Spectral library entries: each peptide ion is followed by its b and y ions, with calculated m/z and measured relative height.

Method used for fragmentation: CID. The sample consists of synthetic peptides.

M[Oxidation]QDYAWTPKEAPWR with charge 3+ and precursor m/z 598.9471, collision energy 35
175.119	1 <y1>
181.103	1 <y2²⁺>
229.629	1 <y3²⁺>
265.148	2 <y4²⁺>
276.101	8 <b2>
361.198	1 <y2>
391.128	11 <b3>
393.716	3 <y6²⁺>
442.243	19 <y7²⁺>
458.251	5 <y3>
492.767	33 <y8²⁺>
529.288	4 <y4>
554.192	6 <b4>
569.255	1 <b9²⁺>
585.806	13 <y9²⁺>
621.325	17 <y10²⁺>
625.229	3 <b5>
633.777	1 <b10²⁺>
658.331	5 <y5>
669.295	1 <b11²⁺>
702.857	44 <y11²⁺>
760.370	100 <y12²⁺>
786.426	2 <y6>
811.308	3 <b6>
824.399	15 <y13²⁺>
883.478	6 <y7>
912.356	2 <b7>
984.526	1 <y8>
1009.408	1 <b8>
1170.605	1 <y9>
1241.643	1 <y10>
1337.583	1 <b11>

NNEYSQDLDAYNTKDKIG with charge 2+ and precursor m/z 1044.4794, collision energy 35
317.218	1 <y3>
358.136	8 <b3>
432.245	3 <y4>
505.269	1 <y9²⁺>
521.199	6 <b4>
560.340	7 <y5>
608.231	2 <b5>
619.325	1 <y11²⁺>
661.388	6 <y6>
736.290	3 <b6>
775.431	14 <y7>
784.384	6 <y14²⁺>
828.860	2 <b14²⁺>
851.317	12 <b7>
865.915	13 <y15²⁺>
886.374	2 <b15²⁺>
930.437	16 <y16²⁺>
938.494	18 <y8>
950.421	19 <b16²⁺>
964.401	5 <b8>
987.458	7 <y17²⁺>
1006.963	100 <b17²⁺>
1009.531	49 <y9>
1079.428	12 <b9>
1124.558	16 <y10>
1150.465	2 <b10>
1237.642	20 <y11>
1313.528	5 <b11>
1352.669	11 <y12>
1427.571	2 <b12>
1480.728	2 <y13>
1528.619	2 <b13>
1567.760	14 <y14>
1656.714	3 <b14>
1730.823	4 <y15>
1771.741	5 <b15>
1859.866	1 <y16>
1899.836	1 <b16>

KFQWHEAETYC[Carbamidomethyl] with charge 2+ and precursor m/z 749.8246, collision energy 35
276.171	3 <b2>
342.112	22 <y2>
364.187	1 <b5²⁺>
404.229	3 <b3>
443.159	7 <y3>
455.174	1 <y7²⁺>
464.227	2 <b7²⁺>
528.749	7 <b8²⁺>
548.214	1 <y8²⁺>
572.202	7 <y4>
579.272	26 <b9²⁺>
590.309	9 <b4>
643.239	14 <y5>
660.804	100 <b10²⁺>
685.777	2 <y10²⁺>
727.367	26 <b5>
772.282	5 <y6>
856.410	19 <b6>
909.341	17 <y7>
927.447	17 <b7>
1056.490	35 <b8>
1095.420	11 <y8>
1157.537	29 <b9>
1223.479	3 <y9>
1320.601	25 <b10>
1370.547	7 <y10>

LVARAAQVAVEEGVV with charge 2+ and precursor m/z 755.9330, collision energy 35
213.160	1 <b2>
217.155	1 <y2>
274.176	1 <y3>
284.197	1 <b3>
403.219	2 <y4>
405.253	1 <b8²⁺>
440.298	2 <b4>
440.772	2 <b9²⁺>
490.306	2 <b10²⁺>
511.335	1 <b5>
532.261	7 <y5>
554.827	3 <b11²⁺>
582.372	2 <b6>
614.338	1 <y12²⁺>
619.349	8 <b12²⁺>
631.330	4 <y6>
647.859	94 <b13²⁺>
697.394	100 <b14²⁺>
702.367	5 <y7>
710.431	6 <b7>
801.435	2 <y8>
809.499	11 <b8>
880.536	10 <b9>
929.494	1 <y9>
979.605	28 <b10>
1000.531	1 <y10>
1071.568	1 <y11>
1108.647	7 <b11>
1227.669	1 <y12>
1237.690	3 <b12>
1294.711	4 <b13>
1298.706	1 <y13>
1393.780	1 <b14>

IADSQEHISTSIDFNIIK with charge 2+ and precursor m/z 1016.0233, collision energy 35
373.281	2 <y3>
387.187	1 <b4>
487.324	7 <y4>
491.235	1 <b9²⁺>
515.246	3 <b5>
569.311	1 <y10²⁺>
585.275	1 <b11²⁺>
634.392	34 <y5>
644.289	3 <b6>
694.383	1 <y12²⁺>
699.331	3 <b13²⁺>
749.419	18 <y6>
758.904	2 <y13²⁺>
772.865	1 <b14²⁺>
781.348	34 <b7>
822.933	1 <y14²⁺>
829.886	8 <b15²⁺>
862.503	8 <y7>
866.449	58 <y15²⁺>
886.429	13 <b16²⁺>
894.432	71 <b8>
942.971	4 <b17²⁺>
949.535	26 <y8>
981.464	15 <b9>
1050.583	18 <y9>
1082.511	7 <b10>
1137.615	100 <y10>
1169.543	8 <b11>
1250.699	31 <y11>
1282.627	6 <b12>
1387.758	28 <y12>
1397.654	35 <b13>
1516.801	10 <y13>
1544.723	7 <b14>
1644.859	1 <y14>
1658.766	6 <b15>
1771.850	13 <b16>
1846.918	1 <y16>
1884.934	5 <b17>

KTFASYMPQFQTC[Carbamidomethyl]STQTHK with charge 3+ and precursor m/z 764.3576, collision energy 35
230.150	2 <b2>
257.143	1 <y4²⁺>
268.147	3 <b5²⁺>
284.172	6 <y2>
351.182	4 <y6²⁺>
377.218	4 <b3>
385.219	14 <y3>
415.199	4 <b7²⁺>
431.198	11 <y7²⁺>
448.255	12 <b4>
513.278	17 <y4>
527.755	6 <b9²⁺>
535.287	14 <b5>
545.751	6 <y9²⁺>
601.289	21 <b10²⁺>
614.326	20 <y5>
619.285	31 <y10²⁺>
665.318	28 <b11²⁺>
683.314	37 <y11²⁺>
698.351	49 <b6>
701.358	70 <y6>
715.842	45 <b12²⁺>
731.841	80 <y12²⁺>
795.858	8 <b13²⁺>
797.361	43 <y13²⁺>
829.391	94 <b7>
839.374	5 <b14²⁺>
861.388	44 <y7>
878.893	12 <y14²⁺>
889.897	6 <b15²⁺>
926.444	14 <b8>
953.927	10 <b16²⁺>
957.927	15 <y16²⁺>
962.436	100 <y8>
1004.451	4 <b17²⁺>
1031.462	81 <y17²⁺>
1054.503	46 <b9>
1072.980	39 <b18²⁺>
1090.495	30 <y9>
1201.571	15 <b10>
1237.563	26 <y10>
1329.630	4 <b11>
1365.622	3 <y11>
1430.677	3 <b12>
1462.674	17 <y12>
1590.708	1 <b13>
1593.715	1 <y13>

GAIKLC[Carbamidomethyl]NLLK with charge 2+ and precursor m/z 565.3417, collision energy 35
242.150	14 <b3>
242.168	14 <b5²⁺>
260.197	10 <y2>
324.181	1 <y5²⁺>
370.245	5 <b4>
373.281	3 <y3>
379.205	2 <b7²⁺>
380.723	1 <y6²⁺>
435.747	3 <b8²⁺>
444.770	66 <y7²⁺>
483.329	20 <b5>
487.324	9 <y4>
492.289	2 <b9²⁺>
501.312	55 <y8²⁺>
536.831	12 <y9²⁺>
643.360	8 <b6>
647.354	47 <y5>
757.403	11 <b7>
760.439	100 <y6>
870.487	25 <b8>
888.534	36 <y7>
983.571	25 <b9>
1001.618	7 <y8>
1072.655	1 <y9>

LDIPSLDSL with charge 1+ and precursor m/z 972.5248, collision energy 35
334.161	1 <y3>
342.202	1 <b3>
439.255	1 <b4>
447.245	1 <y4>
526.287	7 <b5>
534.277	1 <y5>
631.330	100 <y6>
639.371	9 <b6>
744.414	17 <y7>
754.398	13 <b7>
841.430	14 <b8>
859.441	1 <y8>

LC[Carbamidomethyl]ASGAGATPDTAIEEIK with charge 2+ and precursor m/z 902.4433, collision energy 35
260.197	1 <y2>
274.122	2 <b2>
345.159	2 <b3>
389.239	2 <y3>
432.191	2 <b4>
489.213	2 <b5>
508.269	2 <y9²⁺>
518.282	7 <y4>
560.250	8 <b6>
594.311	1 <y11²⁺>
617.271	3 <b7>
631.366	5 <y5>
658.341	2 <y13²⁺>
686.851	1 <y14²⁺>
688.308	11 <b8>
702.403	6 <y6>
730.367	1 <y15²⁺>
765.886	6 <y16²⁺>
789.356	17 <b9>
803.451	7 <y7>
845.901	4 <y17²⁺>
886.409	1 <b10>
918.478	2 <y8>
1001.436	3 <b11>
1015.531	100 <y9>
1102.483	3 <b12>
1116.578	67 <y10>
1173.521	2 <b13>
1187.615	17 <y11>
1244.637	55 <y12>
1286.604	5 <b14>
1315.674	10 <y13>
1372.695	12 <y14>
1415.647	2 <b15>
1459.728	11 <y15>
1530.765	6 <y16>
1544.690	3 <b16>
1657.774	3 <b17>

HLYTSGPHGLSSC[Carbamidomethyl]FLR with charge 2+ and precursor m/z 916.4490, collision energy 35
288.203	2 <y2>
414.214	9 <b3>
435.271	5 <y3>
447.217	1 <b8²⁺>
470.239	8 <y8²⁺>
515.261	5 <b4>
532.270	2 <b10²⁺>
587.295	9 <y10²⁺>
595.302	6 <y4>
602.293	7 <b5>
615.806	6 <y11²⁺>
659.315	20 <b6>
659.322	20 <y12²⁺>
682.334	71 <y5>
699.317	65 <b13²⁺>
709.846	5 <y13²⁺>
756.367	4 <b7>
769.366	38 <y6>
772.851	18 <b14²⁺>
791.378	100 <y14²⁺>
829.393	9 <b15²⁺>
847.920	47 <y15²⁺>
882.450	15 <y7>
893.426	25 <b8>
939.472	46 <y8>
950.448	9 <b9>
1063.532	18 <b10>
1076.531	7 <y9>
1150.564	4 <b11>
1173.583	39 <y10>
1230.605	34 <y11>
1237.596	1 <b12>
1317.637	36 <y12>
1397.627	1 <b13>
1418.685	35 <y13>
1544.695	1 <b14>
1581.748	38 <y14>
1657.779	9 <b15>
1694.832	2 <y15>